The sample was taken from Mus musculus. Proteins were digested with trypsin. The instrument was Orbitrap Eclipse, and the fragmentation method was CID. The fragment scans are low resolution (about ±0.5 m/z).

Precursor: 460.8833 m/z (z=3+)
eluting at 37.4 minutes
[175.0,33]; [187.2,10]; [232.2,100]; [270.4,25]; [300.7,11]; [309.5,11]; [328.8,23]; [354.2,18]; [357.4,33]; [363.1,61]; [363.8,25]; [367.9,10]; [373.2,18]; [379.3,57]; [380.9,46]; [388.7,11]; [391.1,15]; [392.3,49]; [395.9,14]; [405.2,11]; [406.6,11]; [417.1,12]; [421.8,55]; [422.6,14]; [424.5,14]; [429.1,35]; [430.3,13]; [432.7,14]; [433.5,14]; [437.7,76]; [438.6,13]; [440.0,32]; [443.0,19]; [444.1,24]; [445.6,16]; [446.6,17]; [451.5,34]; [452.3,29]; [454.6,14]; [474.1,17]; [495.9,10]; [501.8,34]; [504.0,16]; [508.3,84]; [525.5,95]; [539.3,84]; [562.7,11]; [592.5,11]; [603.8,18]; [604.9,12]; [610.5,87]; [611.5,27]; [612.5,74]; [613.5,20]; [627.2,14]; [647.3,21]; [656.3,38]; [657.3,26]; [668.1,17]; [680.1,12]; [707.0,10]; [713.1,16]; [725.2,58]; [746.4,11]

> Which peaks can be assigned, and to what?
175.0	y1
270.4	y4^2+
357.4	b4^2+
363.1	y6^2+
379.3	y3
421.8	b5^2+
429.1	y7^2+
501.8	b6^2+
525.5	b2
539.3	y4
603.8	b8^2+
656.3	b3
725.2	y6

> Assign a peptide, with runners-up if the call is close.
[TMTpro]-GYMGEC[Carbamidomethyl]GFR - firm

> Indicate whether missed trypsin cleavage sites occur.
None present.

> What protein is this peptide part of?
Alanine aminotransferase 1 (Gpt, Q8QZR5), residues 315 to 323.